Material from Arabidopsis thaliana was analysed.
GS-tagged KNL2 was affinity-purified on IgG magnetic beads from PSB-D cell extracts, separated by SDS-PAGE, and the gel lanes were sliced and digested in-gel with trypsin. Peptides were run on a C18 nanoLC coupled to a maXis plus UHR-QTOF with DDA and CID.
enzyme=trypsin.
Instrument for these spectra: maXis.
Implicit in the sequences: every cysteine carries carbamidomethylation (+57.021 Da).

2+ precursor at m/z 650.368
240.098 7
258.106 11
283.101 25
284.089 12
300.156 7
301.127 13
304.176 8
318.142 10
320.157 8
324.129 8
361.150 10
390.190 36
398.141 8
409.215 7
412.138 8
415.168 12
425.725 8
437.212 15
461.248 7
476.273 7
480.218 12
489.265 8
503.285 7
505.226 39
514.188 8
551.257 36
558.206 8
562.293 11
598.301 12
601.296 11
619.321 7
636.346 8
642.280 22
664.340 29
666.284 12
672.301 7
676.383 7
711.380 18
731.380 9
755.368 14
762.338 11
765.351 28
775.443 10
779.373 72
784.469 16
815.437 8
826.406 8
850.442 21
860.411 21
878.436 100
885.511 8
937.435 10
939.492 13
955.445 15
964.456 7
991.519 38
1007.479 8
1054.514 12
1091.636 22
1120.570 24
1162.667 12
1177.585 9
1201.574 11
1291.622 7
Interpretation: HAIEFLLDITK
How sure: 0.90
Molecular formula: C61H98N14O17
Calculated mass: 1298.7234 Da
Share of listed intensity explained: 10%
Observed mass: 1298.721 Da
Peak identities:
304.176 b3-H2O
461.248 b8-H2O 2+
476.273 y4
598.301 b5
711.380 b6
939.492 b8
1091.636 y9
1162.667 y10